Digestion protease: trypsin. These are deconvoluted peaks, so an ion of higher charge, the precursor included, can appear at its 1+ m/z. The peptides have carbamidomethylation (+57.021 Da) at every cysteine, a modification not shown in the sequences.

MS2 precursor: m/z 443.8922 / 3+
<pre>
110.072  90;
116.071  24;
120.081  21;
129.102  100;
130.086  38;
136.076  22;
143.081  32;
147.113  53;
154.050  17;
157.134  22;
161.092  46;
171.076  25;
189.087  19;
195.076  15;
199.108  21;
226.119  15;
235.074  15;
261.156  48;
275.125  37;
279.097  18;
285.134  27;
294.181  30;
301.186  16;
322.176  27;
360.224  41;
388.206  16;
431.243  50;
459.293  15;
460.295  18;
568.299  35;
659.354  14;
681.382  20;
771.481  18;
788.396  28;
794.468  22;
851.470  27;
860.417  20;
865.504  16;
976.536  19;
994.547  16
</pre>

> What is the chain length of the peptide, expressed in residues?
11 residues.

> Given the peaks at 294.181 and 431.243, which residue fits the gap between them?
Here the gap is 137.062, a match for histidine (H) with its residue mass of 137.059.

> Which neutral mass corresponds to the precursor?
M = (m/z − 1.00728) × 3 = 1328.655 Da.

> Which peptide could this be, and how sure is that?
TSM(+15.99)EALIHHFK (prob. 99%)

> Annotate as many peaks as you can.
129.102	y1-H2O
110.072	immonium H
147.113	y1
431.243	y3
161.092	a2
130.086	y1-NH3
275.125	internal HH
568.299	y4
294.181	y2
285.134	internal HF
171.076	b2-H2O
794.468	y6
120.081	immonium F
681.382	y5
189.087	b2
976.536	y8-H2O
994.547	y8
388.206	internal IHH
865.504	y7
235.074	internal SM(+15.99)

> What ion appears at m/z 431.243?
It is y3 at m/z 431.243: the last 3 residues (HFK), charge 1+.

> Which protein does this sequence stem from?
Complex I-49kD (LOC118280265, A0A9R0ESA1, Spodoptera frugiperda), residues 378 to 388 (other genes whose proteins hold it: 2).